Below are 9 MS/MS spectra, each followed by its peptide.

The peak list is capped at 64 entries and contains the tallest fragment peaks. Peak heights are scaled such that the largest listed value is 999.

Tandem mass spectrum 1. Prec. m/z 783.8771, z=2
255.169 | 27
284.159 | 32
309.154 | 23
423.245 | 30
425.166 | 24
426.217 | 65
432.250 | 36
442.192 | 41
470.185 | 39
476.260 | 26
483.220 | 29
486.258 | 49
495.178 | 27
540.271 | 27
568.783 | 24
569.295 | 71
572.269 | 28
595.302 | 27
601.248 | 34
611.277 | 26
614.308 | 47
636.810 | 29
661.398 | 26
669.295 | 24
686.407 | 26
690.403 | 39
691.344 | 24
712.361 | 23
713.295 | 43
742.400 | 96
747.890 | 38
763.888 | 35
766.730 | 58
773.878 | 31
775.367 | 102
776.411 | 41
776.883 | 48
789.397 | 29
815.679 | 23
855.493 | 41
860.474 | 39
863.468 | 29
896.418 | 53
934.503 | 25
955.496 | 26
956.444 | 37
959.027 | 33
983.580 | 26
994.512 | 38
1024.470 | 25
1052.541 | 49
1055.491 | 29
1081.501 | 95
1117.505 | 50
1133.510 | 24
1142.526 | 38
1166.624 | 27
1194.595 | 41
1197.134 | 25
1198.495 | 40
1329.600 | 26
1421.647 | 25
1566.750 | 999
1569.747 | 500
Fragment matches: 669.295 -> y5, 896.418 -> y7, 1024.470 -> y9, 1081.501 -> y10, 1194.595 -> y11, 486.258 -> b4, 614.308 -> b6, 1142.526 -> b11, 1421.647 -> y13-NH3, 775.367 -> parent-NH3++, 1566.750 -> parent
Call: KEDLGAGNLEDFMK (0.90)
Theoretical neutral mass: 1565.7396 Da
Backbone bonds with an ion: 7 of 13
Species: Homo sapiens

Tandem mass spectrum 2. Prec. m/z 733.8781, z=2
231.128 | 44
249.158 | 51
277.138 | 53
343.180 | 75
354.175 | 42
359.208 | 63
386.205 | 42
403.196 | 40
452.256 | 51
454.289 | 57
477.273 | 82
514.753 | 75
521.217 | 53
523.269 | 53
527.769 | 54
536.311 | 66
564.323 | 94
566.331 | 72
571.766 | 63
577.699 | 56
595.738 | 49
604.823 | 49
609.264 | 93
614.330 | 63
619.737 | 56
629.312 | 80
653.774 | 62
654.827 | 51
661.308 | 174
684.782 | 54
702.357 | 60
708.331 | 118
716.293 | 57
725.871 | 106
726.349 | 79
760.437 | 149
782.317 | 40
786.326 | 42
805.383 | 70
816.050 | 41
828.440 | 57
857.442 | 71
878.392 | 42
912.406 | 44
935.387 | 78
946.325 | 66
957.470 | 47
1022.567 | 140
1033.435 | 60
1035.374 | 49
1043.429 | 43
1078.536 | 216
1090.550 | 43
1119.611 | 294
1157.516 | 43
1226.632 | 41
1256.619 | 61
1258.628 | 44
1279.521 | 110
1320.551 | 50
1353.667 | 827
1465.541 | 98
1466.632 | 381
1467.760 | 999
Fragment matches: 702.357 -> y6, 1256.619 -> y12, 1353.667 -> y13, 564.323 -> b5, 1090.550 -> b11, 571.766 -> y11-NH3++
Call: LPPQQSGGPEVETK (0.90)
Theoretical neutral mass: 1465.7413 Da
Backbone bonds with an ion: 5 of 13
Species: Homo sapiens

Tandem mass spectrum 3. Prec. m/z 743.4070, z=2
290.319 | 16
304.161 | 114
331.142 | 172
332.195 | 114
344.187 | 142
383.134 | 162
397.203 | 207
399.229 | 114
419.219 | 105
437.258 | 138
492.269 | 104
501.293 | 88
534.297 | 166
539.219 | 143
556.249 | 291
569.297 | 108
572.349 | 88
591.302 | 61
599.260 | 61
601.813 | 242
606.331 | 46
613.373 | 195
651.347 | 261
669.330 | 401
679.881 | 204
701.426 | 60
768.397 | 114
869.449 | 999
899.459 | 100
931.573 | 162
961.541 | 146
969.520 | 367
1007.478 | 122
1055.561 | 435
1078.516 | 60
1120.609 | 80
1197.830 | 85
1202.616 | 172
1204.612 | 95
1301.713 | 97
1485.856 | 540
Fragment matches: 304.161 -> y2, 556.249 -> y4, 669.330 -> y5, 768.397 -> y6, 869.449 -> y7, 1055.561 -> y9, 1202.616 -> y10, 601.813 -> y10++, 651.347 -> y11++, 539.219 -> y4-NH3
Call: IAVFSVTVLHDER (0.99)
Theoretical neutral mass: 1484.7987 Da
Backbone bonds with an ion: 8 of 12
Species: Homo sapiens

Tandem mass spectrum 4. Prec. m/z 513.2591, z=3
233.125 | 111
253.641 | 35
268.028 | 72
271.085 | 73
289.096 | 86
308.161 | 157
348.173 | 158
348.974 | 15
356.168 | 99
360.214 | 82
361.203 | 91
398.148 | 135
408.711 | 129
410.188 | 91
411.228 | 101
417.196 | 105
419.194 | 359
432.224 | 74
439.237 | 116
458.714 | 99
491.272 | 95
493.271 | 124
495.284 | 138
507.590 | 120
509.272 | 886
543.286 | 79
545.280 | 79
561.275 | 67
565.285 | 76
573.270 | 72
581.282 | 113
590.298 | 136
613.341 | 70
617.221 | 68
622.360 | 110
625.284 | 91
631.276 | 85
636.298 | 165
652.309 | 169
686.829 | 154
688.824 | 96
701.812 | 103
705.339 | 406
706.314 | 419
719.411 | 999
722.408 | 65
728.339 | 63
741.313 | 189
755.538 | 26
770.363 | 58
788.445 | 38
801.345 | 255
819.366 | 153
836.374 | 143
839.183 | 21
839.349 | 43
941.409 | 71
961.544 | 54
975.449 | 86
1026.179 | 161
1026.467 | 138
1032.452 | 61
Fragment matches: 509.272 -> y5, 622.360 -> y6, 719.411 -> y7, 360.214 -> y7++, 961.544 -> y9, 705.339 -> y13++, 417.196 -> b4, 819.366 -> b7, 410.188 -> b7++, 458.714 -> b8++, 491.272 -> y5-H2O, 408.711 -> y8-NH3++, 581.282 -> y11-NH3++, 801.345 -> b7-H2O, 507.590 -> parent-NH3+++, 289.096 -> int(C(+57.02)AG)
Call: KC(+57.02)AGC(+57.02)KNPITGFGK (0.90)
Theoretical neutral mass: 1536.7541 Da
Backbone bonds with an ion: 6 of 13

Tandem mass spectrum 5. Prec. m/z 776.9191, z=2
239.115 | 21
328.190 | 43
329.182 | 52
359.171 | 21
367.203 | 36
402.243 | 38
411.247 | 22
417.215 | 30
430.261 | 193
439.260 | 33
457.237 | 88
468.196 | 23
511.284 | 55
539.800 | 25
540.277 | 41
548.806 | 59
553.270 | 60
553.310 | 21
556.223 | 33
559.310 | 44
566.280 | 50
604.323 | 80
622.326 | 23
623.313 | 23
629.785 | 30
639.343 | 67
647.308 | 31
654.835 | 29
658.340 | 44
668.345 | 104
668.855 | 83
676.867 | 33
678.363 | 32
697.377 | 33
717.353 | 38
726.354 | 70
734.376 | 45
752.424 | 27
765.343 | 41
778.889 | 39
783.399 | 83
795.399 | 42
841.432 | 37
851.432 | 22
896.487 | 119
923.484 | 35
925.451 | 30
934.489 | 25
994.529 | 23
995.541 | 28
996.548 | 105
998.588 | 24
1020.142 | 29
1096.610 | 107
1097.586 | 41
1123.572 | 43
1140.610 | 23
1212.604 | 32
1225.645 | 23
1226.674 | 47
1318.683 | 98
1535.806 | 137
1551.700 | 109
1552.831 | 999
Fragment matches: 430.261 -> y4, 559.310 -> y5, 783.399 -> y7, 896.487 -> y8, 995.541 -> y9, 1096.610 -> y10, 548.806 -> y10++, 676.867 -> y12++, 329.182 -> b3, 457.237 -> b4, 994.529 -> b9, 1123.572 -> b10, 678.363 -> y6-H2O, 539.800 -> y10-H2O++, 604.323 -> y11-NH3++, 668.345 -> y12-NH3++, 540.277 -> b5-H2O, 639.343 -> b6-H2O, 752.424 -> b7-H2O, 1552.831 -> parent
Call: SLQQTVLSHEPSVK (0.99)
Theoretical neutral mass: 1551.8257 Da
Backbone bonds with an ion: 8 of 13
Species: Homo sapiens

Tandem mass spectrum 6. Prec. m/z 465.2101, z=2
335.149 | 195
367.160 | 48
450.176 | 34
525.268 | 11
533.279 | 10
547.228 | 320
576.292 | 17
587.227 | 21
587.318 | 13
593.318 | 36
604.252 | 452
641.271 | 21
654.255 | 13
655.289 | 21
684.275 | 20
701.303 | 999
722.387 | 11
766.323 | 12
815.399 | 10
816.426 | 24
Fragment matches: 335.149 -> y2, 450.176 -> y3, 547.228 -> y4, 604.252 -> y5, 701.303 -> y6, 587.227 -> y5-NH3, 684.275 -> y6-NH3, 367.160 -> int(PGPD)
Call: EVPGPDC(+57.02)R (0.99)
Theoretical neutral mass: 928.4073 Da
Backbone bonds with an ion: 5 of 7
Species: Homo sapiens

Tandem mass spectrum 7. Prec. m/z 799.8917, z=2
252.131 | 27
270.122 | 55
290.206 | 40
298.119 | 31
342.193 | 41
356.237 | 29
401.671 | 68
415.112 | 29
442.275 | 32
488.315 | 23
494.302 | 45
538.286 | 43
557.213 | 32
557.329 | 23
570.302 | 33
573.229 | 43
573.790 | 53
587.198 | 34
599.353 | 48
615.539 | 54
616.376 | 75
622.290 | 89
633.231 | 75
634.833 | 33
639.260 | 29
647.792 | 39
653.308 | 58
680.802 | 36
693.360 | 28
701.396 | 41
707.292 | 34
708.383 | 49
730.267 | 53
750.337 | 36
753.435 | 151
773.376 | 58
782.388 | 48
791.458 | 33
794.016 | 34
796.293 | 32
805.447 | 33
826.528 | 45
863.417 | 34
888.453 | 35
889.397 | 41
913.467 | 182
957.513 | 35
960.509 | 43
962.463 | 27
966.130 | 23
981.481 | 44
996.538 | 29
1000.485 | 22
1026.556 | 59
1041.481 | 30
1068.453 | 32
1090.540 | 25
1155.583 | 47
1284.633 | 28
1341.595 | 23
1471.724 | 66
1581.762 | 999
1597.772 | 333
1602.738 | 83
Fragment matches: 488.315 -> y4, 616.376 -> y5, 753.435 -> y6, 913.467 -> y7, 1026.556 -> y8, 1155.583 -> y9, 1284.633 -> y10, 573.229 -> b4, 599.353 -> y5-NH3, 298.119 -> b2-NH3
Call: QWEELC(+57.02)HQLSLR (0.99)
Theoretical neutral mass: 1597.7671 Da
Backbone bonds with an ion: 7 of 11
Species: Homo sapiens

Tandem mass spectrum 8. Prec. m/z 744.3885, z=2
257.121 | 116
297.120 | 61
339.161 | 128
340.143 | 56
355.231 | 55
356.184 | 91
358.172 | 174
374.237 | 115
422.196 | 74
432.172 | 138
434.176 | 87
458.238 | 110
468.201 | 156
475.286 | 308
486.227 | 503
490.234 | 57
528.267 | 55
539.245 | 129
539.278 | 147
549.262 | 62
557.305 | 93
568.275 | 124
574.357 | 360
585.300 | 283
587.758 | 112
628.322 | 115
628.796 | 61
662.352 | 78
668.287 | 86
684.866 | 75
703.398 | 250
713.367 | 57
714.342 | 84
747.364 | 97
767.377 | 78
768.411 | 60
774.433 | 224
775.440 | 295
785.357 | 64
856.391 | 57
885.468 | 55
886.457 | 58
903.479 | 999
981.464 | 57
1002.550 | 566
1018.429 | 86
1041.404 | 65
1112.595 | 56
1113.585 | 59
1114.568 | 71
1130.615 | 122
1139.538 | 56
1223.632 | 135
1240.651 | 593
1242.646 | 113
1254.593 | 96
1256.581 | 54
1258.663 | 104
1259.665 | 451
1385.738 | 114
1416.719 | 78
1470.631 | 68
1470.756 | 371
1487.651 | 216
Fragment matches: 374.237 -> y3, 475.286 -> y4, 574.357 -> y5, 703.398 -> y6, 774.433 -> y7, 903.479 -> y8, 1002.550 -> y9, 1130.615 -> y10, 1258.663 -> y11, 358.172 -> b3, 486.227 -> b4, 585.300 -> b5, 714.342 -> b6, 885.468 -> y8-H2O, 886.457 -> y8-NH3, 1112.595 -> y10-H2O, 1113.585 -> y10-NH3, 1240.651 -> y11-H2O, 684.866 -> y12-H2O++, 568.275 -> b5-NH3, 767.377 -> b7-H2O, 458.238 -> a4, 557.305 -> a5
Call: TQQQVEAEVTNIK (0.99)
Theoretical neutral mass: 1486.7627 Da
Backbone bonds with an ion: 9 of 12
Species: Homo sapiens

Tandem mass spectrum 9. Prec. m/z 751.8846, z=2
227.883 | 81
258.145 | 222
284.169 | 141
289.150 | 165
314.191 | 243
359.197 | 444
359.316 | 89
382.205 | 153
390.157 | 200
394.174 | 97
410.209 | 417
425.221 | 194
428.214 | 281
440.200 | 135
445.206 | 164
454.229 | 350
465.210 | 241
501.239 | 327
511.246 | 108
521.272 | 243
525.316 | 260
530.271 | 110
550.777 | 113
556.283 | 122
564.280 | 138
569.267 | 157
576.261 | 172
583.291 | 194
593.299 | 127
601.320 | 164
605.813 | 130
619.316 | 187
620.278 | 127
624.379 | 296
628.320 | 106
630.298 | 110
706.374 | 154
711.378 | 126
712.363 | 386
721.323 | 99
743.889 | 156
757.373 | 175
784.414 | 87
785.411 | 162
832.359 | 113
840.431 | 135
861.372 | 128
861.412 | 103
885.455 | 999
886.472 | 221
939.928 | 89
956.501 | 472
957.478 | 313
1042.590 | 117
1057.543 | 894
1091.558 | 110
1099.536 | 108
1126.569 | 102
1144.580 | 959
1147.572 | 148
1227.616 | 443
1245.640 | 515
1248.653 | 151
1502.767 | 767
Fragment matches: 284.169 -> y2, 525.316 -> y4, 624.379 -> y5, 784.414 -> y6, 885.455 -> y7, 956.501 -> y8, 1057.543 -> y9, 1144.580 -> y10, 1245.640 -> y11, 258.145 -> b3, 359.197 -> b4, 1126.569 -> y10-H2O, 564.280 -> y10-NH3++, 1227.616 -> y11-H2O, 428.214 -> b5-H2O, 861.372 -> b9-H2O, 1502.767 -> parent
Call: GTVTSTATC(+57.02)VQLHK (0.99)
Theoretical neutral mass: 1501.7559 Da
Backbone bonds with an ion: 9 of 13
Species: Homo sapiens

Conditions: Sample source (organism): Homo sapiens. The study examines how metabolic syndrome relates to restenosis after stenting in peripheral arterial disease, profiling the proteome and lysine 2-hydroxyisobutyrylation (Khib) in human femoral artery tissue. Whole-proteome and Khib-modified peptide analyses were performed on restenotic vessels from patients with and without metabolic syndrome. Tissue ground in liquid nitrogen, lysed in Triton X-100 buffer with protease inhibitors, acetone precipitated, trypsin digested, reduced and alkylated, desalted on Strata X SPE; Khib peptide enrichment for the modification analysis; timsTOF Pro LC-MS/MS. Cleaved with trypsin. Spectrometer: timsTOF Pro. Fragments with a clear isotope pattern were recalculated as singly charged ions.